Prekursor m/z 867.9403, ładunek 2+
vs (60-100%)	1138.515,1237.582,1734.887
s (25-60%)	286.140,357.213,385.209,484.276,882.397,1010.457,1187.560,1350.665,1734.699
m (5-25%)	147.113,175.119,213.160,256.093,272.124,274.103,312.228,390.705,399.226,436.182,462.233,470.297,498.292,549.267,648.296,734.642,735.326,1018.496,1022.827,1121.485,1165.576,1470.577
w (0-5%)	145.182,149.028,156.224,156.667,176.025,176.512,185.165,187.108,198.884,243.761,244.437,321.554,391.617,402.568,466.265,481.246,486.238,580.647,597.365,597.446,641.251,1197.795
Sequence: IGDVLVQQFSGETGER
Certainty: very strong
Elemental formula: C74H119N21O27
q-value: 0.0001
Residues whose order the peaks leave open: I1-D3, G11-E12, T13-E15
Peak identities: y1 (175.119), int(VL-28) (185.165), int(VL) (213.160), int(SGE-18) (256.093), int(GDV) (272.124), int(SGE) (274.103), b3 (286.140), int(VLV) (312.228), a4 (357.213), b4 (385.209), y4 (462.233), a5 (470.297), b5 (498.292), b6 (597.365), y6 (648.296), y7 (735.326), y8 (882.397), y9 (1010.457), y10-17 (1121.485), y10 (1138.515), y11 (1237.582), y12 (1350.665)

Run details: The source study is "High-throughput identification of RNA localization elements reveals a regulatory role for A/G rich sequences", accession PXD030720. The sample derives from Mus musculus. Conditions of this sample: material: RNA pull-down eluate from differentiated neuronal cell lysate; extract: desthiobiotinylated RNA affinity purification. Proteolysis: trypsin. Run on Q Exactive HF. Multiply charged fragments may be listed at their singly charged m/z, since the data were charge-deconvoluted.